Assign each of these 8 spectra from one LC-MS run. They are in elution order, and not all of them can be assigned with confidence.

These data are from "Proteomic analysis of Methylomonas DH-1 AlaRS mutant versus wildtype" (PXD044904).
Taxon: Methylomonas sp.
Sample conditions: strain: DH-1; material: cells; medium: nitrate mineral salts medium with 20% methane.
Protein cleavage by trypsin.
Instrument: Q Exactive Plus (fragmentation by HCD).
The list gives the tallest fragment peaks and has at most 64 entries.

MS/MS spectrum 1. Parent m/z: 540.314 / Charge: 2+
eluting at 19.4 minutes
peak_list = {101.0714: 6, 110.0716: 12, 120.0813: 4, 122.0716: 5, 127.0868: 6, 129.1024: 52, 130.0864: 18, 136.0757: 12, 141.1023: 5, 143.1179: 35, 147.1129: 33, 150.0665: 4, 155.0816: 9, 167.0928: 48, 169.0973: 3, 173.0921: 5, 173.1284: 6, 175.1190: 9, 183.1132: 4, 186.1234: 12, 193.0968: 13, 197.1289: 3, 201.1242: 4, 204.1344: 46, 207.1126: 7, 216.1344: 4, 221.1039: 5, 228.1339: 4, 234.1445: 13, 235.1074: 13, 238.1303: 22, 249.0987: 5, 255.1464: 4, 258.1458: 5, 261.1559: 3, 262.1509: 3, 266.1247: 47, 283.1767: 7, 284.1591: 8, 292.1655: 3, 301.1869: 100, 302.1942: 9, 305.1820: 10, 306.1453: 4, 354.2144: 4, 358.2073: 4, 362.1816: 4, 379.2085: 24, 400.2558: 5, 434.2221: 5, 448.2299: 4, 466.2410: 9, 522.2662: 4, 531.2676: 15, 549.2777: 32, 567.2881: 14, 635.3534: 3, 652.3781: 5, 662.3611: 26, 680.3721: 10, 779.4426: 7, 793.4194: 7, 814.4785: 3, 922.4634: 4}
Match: [+57.0215]-HAISTIVPGK
Confidence in the match: 65%
Alternative assignments: H[+57.0215]AISTIVPGK (confidence 5%)
The site of the modification is ambiguous.
Labelled peaks (best match):
  301.1869 y3+
  129.1024 y1-H2O+
  167.0928 a1+
  266.1247 b2+
  204.1344 y2+
  147.1129 y1+
  549.2777 b5-H2O+
  662.3611 b6-H2O+
  379.2085 b3+
  238.1303 a2+
  130.0864 y1-NH3+
  567.2881 b5+
  186.1234 y2-H2O+
  110.0716 imm H
  680.3721 b6+
  155.0816 internal PG
  466.2410 b4+
  284.1591 y3-NH3+
  779.4426 b7+
  283.1767 y3-H2O+
  127.0868 internal PG-CO
  173.1284 internal IS-CO
  400.2558 y4+
  652.3781 a6+
  201.1242 internal IS
  183.1132 internal IS-H2O
  448.2299 b4-H2O+
  197.1289 internal VP

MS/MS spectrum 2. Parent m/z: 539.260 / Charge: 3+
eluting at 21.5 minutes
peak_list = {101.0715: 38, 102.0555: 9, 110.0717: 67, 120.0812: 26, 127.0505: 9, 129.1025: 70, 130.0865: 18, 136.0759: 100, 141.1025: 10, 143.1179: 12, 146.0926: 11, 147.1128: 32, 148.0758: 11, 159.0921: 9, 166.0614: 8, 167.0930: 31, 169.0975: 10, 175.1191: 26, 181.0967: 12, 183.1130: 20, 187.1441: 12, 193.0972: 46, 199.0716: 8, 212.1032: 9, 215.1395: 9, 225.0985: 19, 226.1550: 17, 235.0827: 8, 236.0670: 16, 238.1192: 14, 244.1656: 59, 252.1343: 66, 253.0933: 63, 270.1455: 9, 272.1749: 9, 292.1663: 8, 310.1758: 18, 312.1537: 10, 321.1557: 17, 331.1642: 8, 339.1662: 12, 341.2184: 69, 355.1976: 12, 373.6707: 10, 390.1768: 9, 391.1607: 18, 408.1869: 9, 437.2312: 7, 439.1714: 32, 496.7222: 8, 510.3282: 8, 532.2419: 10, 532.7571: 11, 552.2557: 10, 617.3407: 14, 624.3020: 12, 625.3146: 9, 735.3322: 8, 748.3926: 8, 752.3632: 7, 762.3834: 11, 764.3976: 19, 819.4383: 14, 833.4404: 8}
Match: DHWIH[+57.0215]YTAYQPK
Confidence in the match: 75%
Labelled peaks:
  136.0759 imm Y
  129.1025 y1-H2O+
  110.0717 imm H
  253.0933 b2+
  244.1656 y2+
  101.0715 imm Q
  147.1128 y1+
  439.1714 b3+
  225.0985 a2+
  130.0865 y1-NH3+
  226.1550 y2-H2O+
  355.1976 y3-NH3+
  532.7571 y8++
  552.2557 b4+
  532.2419 b8-H2O++
  373.6707 b5++
  159.0921 imm W
  127.0505 b2++
  235.0827 b2-H2O+
  496.7222 b7-H2O++
  735.3322 b11++
  437.2312 internal HWI

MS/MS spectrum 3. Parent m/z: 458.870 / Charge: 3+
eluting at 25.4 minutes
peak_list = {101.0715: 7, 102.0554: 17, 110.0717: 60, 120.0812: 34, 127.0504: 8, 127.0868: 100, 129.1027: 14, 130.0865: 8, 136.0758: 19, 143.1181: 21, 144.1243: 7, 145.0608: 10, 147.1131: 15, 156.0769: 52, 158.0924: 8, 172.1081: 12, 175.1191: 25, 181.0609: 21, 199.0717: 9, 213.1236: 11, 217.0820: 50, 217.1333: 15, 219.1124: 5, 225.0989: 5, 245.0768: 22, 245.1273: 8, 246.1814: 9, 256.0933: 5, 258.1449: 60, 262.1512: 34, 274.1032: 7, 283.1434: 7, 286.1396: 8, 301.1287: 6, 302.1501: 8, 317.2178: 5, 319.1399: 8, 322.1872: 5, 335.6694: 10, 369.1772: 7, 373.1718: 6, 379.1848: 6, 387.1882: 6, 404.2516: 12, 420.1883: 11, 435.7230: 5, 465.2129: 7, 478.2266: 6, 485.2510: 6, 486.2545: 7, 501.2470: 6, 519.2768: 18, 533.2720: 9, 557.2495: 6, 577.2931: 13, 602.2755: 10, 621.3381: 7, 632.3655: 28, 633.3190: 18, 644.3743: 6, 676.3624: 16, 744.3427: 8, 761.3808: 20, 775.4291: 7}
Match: DEEPFSHLTYH
Confidence in the match: 99%
Labelled peaks:
  110.0717 imm H
  156.0769 y1+
  217.0820 a2+
  120.0812 imm F
  245.0768 b2+
  136.0758 imm Y
  102.0554 imm E
  420.1883 y3+
  335.6694 y5++
  533.2720 y4+
  319.1399 y2+
  379.1848 y6++
  485.2510 internal FSHL
  301.1287 y2-H2O+
  501.2470 y8++

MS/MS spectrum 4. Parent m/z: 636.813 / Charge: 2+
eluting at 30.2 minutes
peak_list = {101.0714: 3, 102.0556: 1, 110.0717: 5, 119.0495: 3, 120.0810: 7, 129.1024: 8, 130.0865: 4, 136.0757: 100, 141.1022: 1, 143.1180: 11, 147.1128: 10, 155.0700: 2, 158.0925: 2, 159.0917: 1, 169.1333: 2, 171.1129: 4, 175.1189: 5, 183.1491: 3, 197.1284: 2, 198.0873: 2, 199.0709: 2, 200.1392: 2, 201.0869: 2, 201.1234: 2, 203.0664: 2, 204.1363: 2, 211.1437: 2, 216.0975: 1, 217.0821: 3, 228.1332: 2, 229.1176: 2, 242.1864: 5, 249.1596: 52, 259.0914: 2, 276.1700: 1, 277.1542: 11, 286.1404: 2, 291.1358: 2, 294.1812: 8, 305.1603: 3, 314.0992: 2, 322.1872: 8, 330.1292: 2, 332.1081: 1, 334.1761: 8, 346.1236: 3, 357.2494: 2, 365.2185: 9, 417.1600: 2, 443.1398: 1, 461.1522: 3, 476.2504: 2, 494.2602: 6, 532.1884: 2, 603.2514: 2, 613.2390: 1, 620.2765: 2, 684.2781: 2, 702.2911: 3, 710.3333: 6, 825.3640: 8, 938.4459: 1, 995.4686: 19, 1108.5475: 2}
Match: YLGLDSEEAFK with an M+1 precursor
Confidence in the match: 99%
Labelled peaks:
  136.0757 imm Y
  249.1596 a2+
  995.4686 y9+
  277.1542 b2+
  143.1180 internal LG-CO
  147.1128 y1+
  365.2185 y3+
  334.1761 b3+
  129.1024 y1-H2O+
  825.3640 y7+
  294.1812 y2+
  120.0810 imm F
  710.3333 y6+
  494.2602 y4+
  130.0865 y1-NH3+
  171.1129 internal LG
  217.0821 internal SE
  346.1236 internal SEE
  461.1522 internal DSEE
  201.0869 internal EA
  330.1292 internal EEA
  203.0664 internal DS
  314.0992 internal DSE-H2O
  286.1404 internal GLD
  1108.5475 y10+
  417.1600 internal SEEA
  476.2504 y4-H2O+
  199.0709 internal SE-H2O
  229.1176 internal LD
  201.1234 internal LD-CO
  259.0914 internal EE
  938.4459 y8+
  102.0556 imm E
  332.1081 internal DSE
  276.1700 y2-H2O+

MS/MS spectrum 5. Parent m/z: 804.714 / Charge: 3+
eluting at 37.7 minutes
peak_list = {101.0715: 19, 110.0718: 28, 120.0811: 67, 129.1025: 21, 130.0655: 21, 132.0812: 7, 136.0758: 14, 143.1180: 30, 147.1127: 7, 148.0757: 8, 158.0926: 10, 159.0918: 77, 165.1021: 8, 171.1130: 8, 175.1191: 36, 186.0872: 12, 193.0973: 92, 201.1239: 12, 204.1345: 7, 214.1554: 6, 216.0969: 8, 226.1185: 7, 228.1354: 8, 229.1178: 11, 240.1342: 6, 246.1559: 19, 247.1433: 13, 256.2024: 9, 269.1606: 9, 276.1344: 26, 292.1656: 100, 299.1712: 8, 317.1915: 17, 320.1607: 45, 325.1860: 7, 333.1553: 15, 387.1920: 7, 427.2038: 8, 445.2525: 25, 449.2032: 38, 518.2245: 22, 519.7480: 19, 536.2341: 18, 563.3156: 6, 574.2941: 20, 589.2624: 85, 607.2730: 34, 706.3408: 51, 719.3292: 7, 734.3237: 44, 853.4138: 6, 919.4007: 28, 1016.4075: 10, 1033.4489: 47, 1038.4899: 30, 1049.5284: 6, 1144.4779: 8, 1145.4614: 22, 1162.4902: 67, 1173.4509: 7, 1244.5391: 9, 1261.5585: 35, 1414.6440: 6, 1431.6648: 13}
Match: [+57.0215]-YVESAVFQGLVENNAC[+57.0215]EQAAR
Confidence in the match: 70%
Labelled peaks:
  292.1656 a2+
  193.0973 a1+
  589.2624 b5-H2O+
  1162.4902 y10+
  120.0811 imm F
  706.3408 b6+
  1033.4489 y9+
  320.1607 b2+
  734.3237 y6+
  449.2032 b3+
  175.1191 y1+
  1261.5585 y11+
  607.2730 b5+
  1038.4899 b9+
  143.1180 internal AV-CO
  919.4007 y8+
  276.1344 internal FQ
  445.2525 y4+
  1145.4614 y10-NH3+
  518.2245 b4-H2O+
  574.2941 y5+
  246.1559 y2+
  101.0715 imm Q
  536.2341 b4+
  317.1915 y3+
  333.1553 internal FQG
  136.0758 imm Y
  1431.6648 y13+
  247.1433 internal VF
  201.1239 internal VE-CO
  186.0872 internal QG
  229.1178 internal VE
  158.0926 y1-NH3+
  1244.5391 y11-NH3+
  171.1130 internal AV
  299.1712 internal QGL
  1144.4779 y10-H2O+
  853.4138 b7+
  1414.6440 y13-NH3+

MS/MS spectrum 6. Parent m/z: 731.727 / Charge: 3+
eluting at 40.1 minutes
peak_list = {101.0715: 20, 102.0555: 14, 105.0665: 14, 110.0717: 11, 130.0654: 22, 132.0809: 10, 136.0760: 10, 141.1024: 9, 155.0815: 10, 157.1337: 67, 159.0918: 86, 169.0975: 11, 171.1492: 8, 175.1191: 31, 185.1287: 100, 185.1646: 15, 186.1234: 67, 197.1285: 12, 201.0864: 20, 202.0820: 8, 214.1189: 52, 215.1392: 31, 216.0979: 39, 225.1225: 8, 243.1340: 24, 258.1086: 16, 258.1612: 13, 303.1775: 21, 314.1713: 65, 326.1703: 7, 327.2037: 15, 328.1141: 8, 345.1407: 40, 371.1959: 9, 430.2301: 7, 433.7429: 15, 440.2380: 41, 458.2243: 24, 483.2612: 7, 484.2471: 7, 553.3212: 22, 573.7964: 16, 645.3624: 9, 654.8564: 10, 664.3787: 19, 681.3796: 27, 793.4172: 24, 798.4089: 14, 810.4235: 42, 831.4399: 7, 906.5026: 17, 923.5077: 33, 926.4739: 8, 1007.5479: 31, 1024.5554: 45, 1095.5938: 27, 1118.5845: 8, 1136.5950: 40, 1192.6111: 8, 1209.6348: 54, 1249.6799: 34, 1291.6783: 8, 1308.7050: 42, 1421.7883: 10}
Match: LAELSQEIVNATLEQIHQR with an M+1 precursor
Confidence in the match: 99%
Labelled peaks:
  185.1287 b2+
  157.1337 a2+
  186.1234 internal VN-CO
  314.1713 b3+
  1209.6348 y10+
  214.1189 internal VN
  1024.5554 y8+
  1308.7050 y11+
  810.4235 y6+
  440.2380 y3+
  345.1407 internal SQE
  216.0979 internal SQ
  923.5077 y7+
  175.1191 y1+
  215.1392 internal TL
  1095.5938 y9+
  681.3796 y5+
  458.2243 internal ELSQ
  243.1340 internal EL
  553.3212 y4+
  303.1775 y2+
  201.0864 internal AE
  101.0715 imm Q
  258.1086 internal QE
  327.2037 internal IVN
  102.0555 imm E
  197.1285 internal TL-H2O
  110.0717 imm H
  1421.7883 y12+
  654.8564 y11++
  371.1959 internal QEI
  1291.6783 y11-NH3+
  1192.6111 y10-NH3+
  225.1225 internal EL-H2O
  831.4399 y14-NH3++

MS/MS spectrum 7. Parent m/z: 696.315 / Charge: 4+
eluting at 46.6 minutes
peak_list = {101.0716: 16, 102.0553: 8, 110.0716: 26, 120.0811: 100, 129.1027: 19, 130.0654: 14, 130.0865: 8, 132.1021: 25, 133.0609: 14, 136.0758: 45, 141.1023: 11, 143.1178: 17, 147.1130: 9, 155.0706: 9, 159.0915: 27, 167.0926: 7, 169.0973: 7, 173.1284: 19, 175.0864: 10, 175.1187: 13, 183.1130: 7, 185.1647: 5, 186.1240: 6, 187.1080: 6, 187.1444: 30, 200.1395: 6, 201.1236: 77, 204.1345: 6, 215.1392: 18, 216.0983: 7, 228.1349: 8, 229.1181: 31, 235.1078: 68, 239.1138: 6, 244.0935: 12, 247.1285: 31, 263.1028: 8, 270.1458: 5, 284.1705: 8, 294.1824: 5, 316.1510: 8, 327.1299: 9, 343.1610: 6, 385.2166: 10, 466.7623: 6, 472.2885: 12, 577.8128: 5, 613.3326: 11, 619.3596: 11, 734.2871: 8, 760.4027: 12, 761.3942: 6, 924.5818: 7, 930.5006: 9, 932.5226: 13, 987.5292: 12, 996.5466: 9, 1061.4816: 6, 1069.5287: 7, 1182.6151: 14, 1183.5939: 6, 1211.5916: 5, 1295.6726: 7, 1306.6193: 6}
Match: DFYDGHFN[+0.9840]YGGTVGDFGGLFDITHK with an M+2 precursor
Confidence in the match: 70%
Alternative assignments: DFYDGHFNYGGTVGDFGGLFDITHK with an M+3 precursor (confidence 20%)
The 1 Da shift has two readings: isotope or deamidation.
Labelled peaks (best match):
  120.0811 imm F
  235.1078 a2+
  136.0758 imm Y
  110.0716 imm H
  129.1027 y1-H2O+
  987.5292 y9+
  760.4027 y6+
  613.3326 y5+
  385.2166 y3+
  147.1130 y1+
  930.5006 y8+
  130.0865 y1-NH3+
  284.1705 y2+
  228.1349 internal GGL
  263.1028 b2+
  216.0983 internal GGT
  1306.6193 y12+

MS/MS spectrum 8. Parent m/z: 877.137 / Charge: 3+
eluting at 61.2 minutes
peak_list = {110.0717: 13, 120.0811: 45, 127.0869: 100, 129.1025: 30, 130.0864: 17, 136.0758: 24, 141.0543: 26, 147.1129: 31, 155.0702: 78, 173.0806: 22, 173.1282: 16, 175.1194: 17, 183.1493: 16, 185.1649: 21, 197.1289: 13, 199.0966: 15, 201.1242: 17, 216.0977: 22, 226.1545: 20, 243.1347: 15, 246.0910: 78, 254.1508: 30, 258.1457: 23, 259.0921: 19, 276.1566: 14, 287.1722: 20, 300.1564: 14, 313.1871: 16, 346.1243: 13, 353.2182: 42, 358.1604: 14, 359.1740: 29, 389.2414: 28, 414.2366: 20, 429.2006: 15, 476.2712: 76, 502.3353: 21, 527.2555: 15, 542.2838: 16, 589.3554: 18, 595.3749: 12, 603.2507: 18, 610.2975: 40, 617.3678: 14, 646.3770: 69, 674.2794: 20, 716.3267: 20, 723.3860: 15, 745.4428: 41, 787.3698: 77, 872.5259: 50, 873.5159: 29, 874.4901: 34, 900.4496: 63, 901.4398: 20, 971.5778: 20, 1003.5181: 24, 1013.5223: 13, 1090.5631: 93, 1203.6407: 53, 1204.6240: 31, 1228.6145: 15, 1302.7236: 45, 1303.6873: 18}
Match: [+43.0058]-AMLEDIAILTGGVVISEEVGLSLEK
Confidence in the match: 65%
Labelled peaks:
  1090.5631 y10+
  246.0910 b2+
  787.3698 b7+
  476.2712 y4+
  646.3770 y6+
  900.4496 b8+
  1203.6407 y11+
  1302.7236 y12+
  745.4428 y7+
  874.4901 y8+
  147.1129 y1+
  129.1025 y1-H2O+
  359.1740 b3+
  389.2414 y3+
  1003.5181 y9+
  258.1457 y2-H2O+
  216.0977 internal TGG
  716.3267 b6+
  259.0921 internal EE
  589.3554 y5+
  603.2507 b5+
  130.0864 y1-NH3+
  201.1242 internal IS
  313.1871 internal GGVV
  173.1282 internal IS-CO
  429.2006 internal EDIA
  1228.6145 b12+
  243.1347 internal LE
  300.1564 internal DIA
  358.1604 internal LED
  276.1566 y2+
  1013.5223 b9+
  346.1243 internal SEE